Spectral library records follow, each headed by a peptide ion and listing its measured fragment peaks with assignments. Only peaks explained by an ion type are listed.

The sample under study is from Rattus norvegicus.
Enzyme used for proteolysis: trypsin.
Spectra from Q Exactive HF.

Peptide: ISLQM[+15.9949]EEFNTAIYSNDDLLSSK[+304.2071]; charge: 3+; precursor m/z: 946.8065
120.08 6 F immonium
136.08 28 Y immonium
201.12 5 b2
202.08 5 SN internal
230.08 5 ND internal
305.21 6 whole tag
345.10 7 NDD internal
432.14 11 SNDD internal
451.32 32 y1
480.17 4 YSND internal
538.35 42 y2
625.38 100 y3
718.34 4 b6
738.47 48 y4
847.39 10 b7
851.55 9 y5
966.58 7 y6
994.46 6 b8
1081.61 6 y7
1108.50 7 b9
1191.53 27 b10-H2O
1209.55 17 b10
1262.57 21 b11-H2O
1280.58 12 b11
1282.68 7 y9
1375.65 5 b12-H2O
1393.67 7 b12
1445.75 6 y10
Probability correct: 99%

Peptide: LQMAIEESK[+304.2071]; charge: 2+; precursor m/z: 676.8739
175.09 5 MA-CO internal
203.08 13 MA internal
225.12 14 b2-NH3
242.15 83 b2
243.13 5 IE internal
260.11 6 QM internal
305.21 8 whole tag
316.17 10 MAI internal
331.14 11 QMA internal
373.19 28 b3
416.23 4 a4
427.20 7 b4-NH3
444.23 17 b4
451.32 24 y1
538.35 47 y2
667.39 45 y3
778.43 16 y4-H2O
796.44 100 y4
909.52 40 y5
980.56 25 y6
1111.60 21 y7
Probability correct: 99%

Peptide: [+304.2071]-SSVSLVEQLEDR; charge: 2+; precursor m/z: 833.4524
175.12 22 y1
290.15 6 y2
305.21 6 whole tag
392.25 4 b1
479.28 3 b2
578.35 4 b3
660.33 8 y5
665.38 5 b4
778.46 9 b5
877.53 8 b6
1006.57 7 b7
1088.56 7 y9
1134.63 4 b8
1187.63 3 y10
1274.66 6 y11
1491.77 4 b11
1665.90 100 parent
Probability correct: 99%